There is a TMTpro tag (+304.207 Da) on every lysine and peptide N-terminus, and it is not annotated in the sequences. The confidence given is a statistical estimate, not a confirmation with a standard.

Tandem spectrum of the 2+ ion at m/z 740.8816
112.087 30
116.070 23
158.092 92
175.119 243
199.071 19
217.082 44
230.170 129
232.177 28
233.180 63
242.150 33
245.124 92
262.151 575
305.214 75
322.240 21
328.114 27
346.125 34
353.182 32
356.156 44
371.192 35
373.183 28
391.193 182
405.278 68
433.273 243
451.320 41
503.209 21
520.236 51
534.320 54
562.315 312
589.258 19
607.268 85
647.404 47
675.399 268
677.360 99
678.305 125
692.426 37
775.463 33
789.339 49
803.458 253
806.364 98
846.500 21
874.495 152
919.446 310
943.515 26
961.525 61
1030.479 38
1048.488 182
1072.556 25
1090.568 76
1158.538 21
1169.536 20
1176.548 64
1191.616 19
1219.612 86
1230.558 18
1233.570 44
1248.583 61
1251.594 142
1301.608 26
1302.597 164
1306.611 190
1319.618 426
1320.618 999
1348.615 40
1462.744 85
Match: QELQASEESR (very strong, 99%)
Elemental formula: C54[13C]7H102N16[15N]2O24 | Monoisotopic mass: 1479.7490 Da | Mass error: -0.2 ppm | Bonds covered: 9 of 9 | Organism: Mus musculus | Residues the ladder does not order: none
Ions assigned:
112.087 immonium R-17
158.092 y1-17
175.119 y1
199.071 SE-18 internal
217.082 SE internal
242.150 LQ internal
245.124 y2-17
262.151 y2
305.214 cleaved tag
328.114 SEE-18 internal
346.125 SEE internal
353.182 ELQ-18 internal
371.192 ELQ internal
373.183 y3-18
391.193 y3
405.278 a1
433.273 b1
503.209 y4-17
520.236 y4
534.320 a2
562.315 b2
589.258 y5-18
607.268 y5
647.404 a3
675.399 b3
678.305 y6
775.463 a4
789.339 y7-17
803.458 b4
806.364 y7
846.500 a5
874.495 b5
919.446 y8
943.515 b6-18
961.525 b6
1030.479 y9-18
1048.488 y9
1072.556 b7-18
1090.568 b7
1191.616 a8
1219.612 b8

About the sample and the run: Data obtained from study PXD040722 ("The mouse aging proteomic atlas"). Organism(s): Mus musculus. Sample details: strain: C57BL/6J; genotype: wild type; mixed in run: ages 6, 15, 24 and 30 months. The peptides result from digestion with trypsin. The data come from Orbitrap Fusion Lumos.